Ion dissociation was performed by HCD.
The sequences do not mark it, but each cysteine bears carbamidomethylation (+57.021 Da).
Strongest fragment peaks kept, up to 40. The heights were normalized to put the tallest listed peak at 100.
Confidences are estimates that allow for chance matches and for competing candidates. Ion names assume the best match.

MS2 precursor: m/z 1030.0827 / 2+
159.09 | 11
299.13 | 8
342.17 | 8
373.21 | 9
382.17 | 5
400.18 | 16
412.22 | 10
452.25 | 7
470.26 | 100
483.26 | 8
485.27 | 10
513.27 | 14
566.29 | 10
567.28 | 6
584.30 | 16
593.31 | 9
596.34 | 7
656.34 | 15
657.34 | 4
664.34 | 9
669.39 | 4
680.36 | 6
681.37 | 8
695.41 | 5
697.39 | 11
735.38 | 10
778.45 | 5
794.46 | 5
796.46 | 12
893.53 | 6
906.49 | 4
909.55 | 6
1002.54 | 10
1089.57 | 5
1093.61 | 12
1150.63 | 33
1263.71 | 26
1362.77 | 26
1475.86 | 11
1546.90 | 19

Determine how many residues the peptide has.
The peptide has 19 residues.

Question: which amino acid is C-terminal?
Lysine, written K.

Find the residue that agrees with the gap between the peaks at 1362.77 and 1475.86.
The difference is 113.09, which corresponds to leucine or isoleucine (L/I), residue mass 113.08.

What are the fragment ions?
| m/z | ion |
|---|---|
| 373.21 | y3 |
| 470.26 | y4 |
| 656.34 | y5 |
| 1093.61 | y9 |
| 1150.63 | y10 |
| 1263.71 | y11 |
| 1362.77 | y12 |
| 1475.86 | y13 |
| 1546.90 | y14 |
| 400.18 | b4 |
| 513.27 | b5 |
| 584.30 | b6 |
| 697.39 | b7 |
| 796.46 | b8 |
| 909.55 | b9 |
| 452.25 | y4-H2O |
| 382.17 | b4-H2O |
| 566.29 | b6-H2O |
| 567.28 | b6-NH3 |
| 680.36 | b7-NH3 |
| 778.45 | b8-H2O |
| 485.27 | a5 |
| 669.39 | a7 |
| 299.13 | internal-PSN |
| 412.22 | internal-PSNI |
| 483.26 | internal-PSNIA |
| 596.34 | internal-PSNIAI |
| 159.09 | imm(W) |

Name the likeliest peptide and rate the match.
1. TPSNIAIVLGPNLLWPPEK, high

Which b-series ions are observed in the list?
b4, b5, b6, b7, b8 and b9.